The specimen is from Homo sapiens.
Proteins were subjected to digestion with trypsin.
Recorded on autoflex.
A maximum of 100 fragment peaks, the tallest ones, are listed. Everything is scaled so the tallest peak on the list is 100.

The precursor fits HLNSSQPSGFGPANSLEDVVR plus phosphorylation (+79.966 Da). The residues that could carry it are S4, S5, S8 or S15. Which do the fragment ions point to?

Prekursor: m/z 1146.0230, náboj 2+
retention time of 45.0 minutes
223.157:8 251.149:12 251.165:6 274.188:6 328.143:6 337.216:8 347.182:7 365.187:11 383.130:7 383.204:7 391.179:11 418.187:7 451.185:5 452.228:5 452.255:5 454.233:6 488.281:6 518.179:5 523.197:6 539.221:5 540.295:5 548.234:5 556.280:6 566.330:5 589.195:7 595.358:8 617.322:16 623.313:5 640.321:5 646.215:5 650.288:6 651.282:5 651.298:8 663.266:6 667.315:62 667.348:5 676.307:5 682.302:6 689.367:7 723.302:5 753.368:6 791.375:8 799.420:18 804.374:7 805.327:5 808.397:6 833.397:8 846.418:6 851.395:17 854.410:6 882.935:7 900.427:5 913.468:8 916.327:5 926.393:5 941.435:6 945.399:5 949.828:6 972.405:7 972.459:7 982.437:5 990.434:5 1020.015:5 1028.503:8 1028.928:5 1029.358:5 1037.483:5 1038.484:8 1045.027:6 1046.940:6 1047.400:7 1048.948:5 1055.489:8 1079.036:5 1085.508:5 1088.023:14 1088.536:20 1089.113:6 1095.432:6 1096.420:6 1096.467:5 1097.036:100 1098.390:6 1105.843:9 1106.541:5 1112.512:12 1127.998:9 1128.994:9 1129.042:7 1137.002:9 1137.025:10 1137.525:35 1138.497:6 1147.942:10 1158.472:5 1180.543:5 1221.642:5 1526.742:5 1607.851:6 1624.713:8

The assignment to S15 agrees with b8 at 851.395, b10 at 1055.489 and b11 at 1112.512, while the assignment to S8 does not. With the modification on S15 there is a fit to b6 at 667.315, b8 at 851.395 and b11 at 1112.512; with it on S5 there is not. The modification must be on S15, not on S4, to fit b6 at 667.315, b8 at 851.395 and b11 at 1112.512. Site = S15; peptide = HLNSSQPSGFGPANS(+79.97)LEDVVR.

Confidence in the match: 0.99
Ion assignments:
| m/z | ion |
|---|---|
| 223.157 | a2 |
| 251.149 | b2 |
| 274.188 | y2 |
| 347.182 | b3-H2O |
| 365.187 | b3 |
| 452.228 | b4 |
| 488.281 | y4 |
| 617.322 | y5 |
| 650.288 | b6-NH3 |
| 667.315 | b6 |
| 799.420 | y7-H3PO4 |
| 833.397 | b8-H2O |
| 851.395 | b8 |
| 913.468 | y8-H3PO4 |
| 1028.503 | y20-H3PO4++ |
| 1037.483 | b10-H2O |
| 1055.489 | b10 |
| 1097.036 | precursor-H3PO4++ |
| 1112.512 | b11 |
| 1137.025 | precursor-H2O++ |
| 1137.525 | precursor-NH3++ |
| 1526.742 | y15-H3PO4 |
| 1624.713 | y15 |